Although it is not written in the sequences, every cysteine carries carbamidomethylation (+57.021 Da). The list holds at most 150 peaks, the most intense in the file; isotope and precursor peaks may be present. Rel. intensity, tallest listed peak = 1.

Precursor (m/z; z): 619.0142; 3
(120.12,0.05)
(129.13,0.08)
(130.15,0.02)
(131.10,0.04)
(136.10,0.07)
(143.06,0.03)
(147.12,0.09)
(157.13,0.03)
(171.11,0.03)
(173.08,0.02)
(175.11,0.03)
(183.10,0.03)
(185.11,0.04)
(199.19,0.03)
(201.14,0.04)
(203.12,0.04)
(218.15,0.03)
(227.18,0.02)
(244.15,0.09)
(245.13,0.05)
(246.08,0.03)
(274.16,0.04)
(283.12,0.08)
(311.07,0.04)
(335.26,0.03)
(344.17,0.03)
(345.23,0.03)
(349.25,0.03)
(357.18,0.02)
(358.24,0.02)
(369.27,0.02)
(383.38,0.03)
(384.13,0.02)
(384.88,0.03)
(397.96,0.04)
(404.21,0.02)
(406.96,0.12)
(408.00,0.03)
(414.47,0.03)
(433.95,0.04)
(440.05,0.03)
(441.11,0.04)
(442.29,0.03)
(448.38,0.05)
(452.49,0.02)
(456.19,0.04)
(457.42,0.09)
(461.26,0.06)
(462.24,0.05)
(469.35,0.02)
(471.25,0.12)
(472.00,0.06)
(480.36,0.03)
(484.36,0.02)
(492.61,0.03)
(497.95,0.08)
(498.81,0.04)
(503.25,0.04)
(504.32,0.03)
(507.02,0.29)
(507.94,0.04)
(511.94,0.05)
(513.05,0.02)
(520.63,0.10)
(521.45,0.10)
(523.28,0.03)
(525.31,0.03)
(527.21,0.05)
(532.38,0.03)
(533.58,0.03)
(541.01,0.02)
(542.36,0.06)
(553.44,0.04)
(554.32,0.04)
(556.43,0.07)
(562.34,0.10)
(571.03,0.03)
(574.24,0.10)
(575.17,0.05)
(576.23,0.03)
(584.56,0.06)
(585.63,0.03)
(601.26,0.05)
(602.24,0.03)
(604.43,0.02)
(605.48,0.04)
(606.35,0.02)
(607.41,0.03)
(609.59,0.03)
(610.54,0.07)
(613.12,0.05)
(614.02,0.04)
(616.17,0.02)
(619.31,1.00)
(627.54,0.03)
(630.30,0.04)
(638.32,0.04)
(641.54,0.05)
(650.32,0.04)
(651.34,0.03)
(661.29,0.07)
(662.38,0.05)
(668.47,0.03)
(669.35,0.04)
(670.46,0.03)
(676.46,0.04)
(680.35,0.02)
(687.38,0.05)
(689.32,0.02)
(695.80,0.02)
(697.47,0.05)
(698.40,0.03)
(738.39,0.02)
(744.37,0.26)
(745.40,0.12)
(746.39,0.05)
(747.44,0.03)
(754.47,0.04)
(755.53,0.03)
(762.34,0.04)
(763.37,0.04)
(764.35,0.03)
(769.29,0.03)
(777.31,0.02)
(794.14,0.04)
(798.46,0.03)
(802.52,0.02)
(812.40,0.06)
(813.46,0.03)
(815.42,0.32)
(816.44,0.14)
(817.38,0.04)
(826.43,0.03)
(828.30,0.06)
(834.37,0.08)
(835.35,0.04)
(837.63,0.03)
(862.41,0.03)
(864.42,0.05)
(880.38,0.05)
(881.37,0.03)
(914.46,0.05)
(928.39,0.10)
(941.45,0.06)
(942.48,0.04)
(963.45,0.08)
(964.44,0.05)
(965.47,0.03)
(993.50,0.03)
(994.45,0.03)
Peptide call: IRKEGLDEVAGIINEAK - 0.99
Modified residues: none; Cleavages seen: 11 of 16
Peak annotations:
147.12 → y1
218.15 → y2
461.26 → y4
574.24 → y5
687.38 → y6
744.37 → y7
815.42 → y8
914.46 → y9
527.21 → b4
697.47 → b6
812.40 → b7
406.96 → b7++
941.45 → b8
471.25 → b8++
520.63 → b9++
641.54 → b12++
680.35 → b6-NH3
698.40 → b6 M+1
745.40 → y7 M+1
813.46 → b7 M+1
816.44 → y8 M+1
942.48 → b8 M+1

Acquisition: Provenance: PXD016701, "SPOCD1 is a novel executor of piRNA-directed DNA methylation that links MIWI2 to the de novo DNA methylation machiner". Biological source: Mus musculus. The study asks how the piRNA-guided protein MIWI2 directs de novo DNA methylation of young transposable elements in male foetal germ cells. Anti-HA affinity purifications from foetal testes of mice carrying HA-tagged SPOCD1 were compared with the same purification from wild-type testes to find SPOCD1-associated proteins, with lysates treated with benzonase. Conditions of this sample: material: foetal testis; time: embryonic day 16.5; genotype: Spocd1 HA-tagged (Spocd1HA/+); treatment: benzonase; extract: anti-HA immunoprecipitation. Proteins were subjected to digestion with trypsin. The mass spectrometer used was Orbitrap Fusion Lumos, with HCD as the fragmentation method. Fragments were measured at unit resolution, so match them within 0.5 m/z.